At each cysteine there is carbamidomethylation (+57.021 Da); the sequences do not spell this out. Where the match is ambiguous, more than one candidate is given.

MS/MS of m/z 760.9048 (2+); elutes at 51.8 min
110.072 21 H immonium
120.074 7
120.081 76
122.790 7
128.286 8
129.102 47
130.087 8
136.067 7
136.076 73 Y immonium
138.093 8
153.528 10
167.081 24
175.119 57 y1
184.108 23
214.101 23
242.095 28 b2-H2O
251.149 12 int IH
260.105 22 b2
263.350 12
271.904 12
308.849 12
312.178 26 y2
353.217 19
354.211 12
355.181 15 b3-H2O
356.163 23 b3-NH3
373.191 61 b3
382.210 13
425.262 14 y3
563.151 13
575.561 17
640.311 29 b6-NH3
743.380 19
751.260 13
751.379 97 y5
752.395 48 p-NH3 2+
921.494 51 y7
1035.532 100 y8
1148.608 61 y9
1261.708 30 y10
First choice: QMLLNGLYYIHR (99%)
Elemental formula: C70H109N19O17S | Mass error: -1.3 ppm | Explained intensity: 66% | Bond coverage: 8 of 11 | Source protein: Cyclin-dependent kinase 9 (CDK9, P50750) | Taxon: Homo sapiens | Observed mass: 1519.795 Da | Stretches of unproven order: Q1-M2, G6-L7

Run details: Derived from Homo sapiens. MS2 fragmentation method: HCD.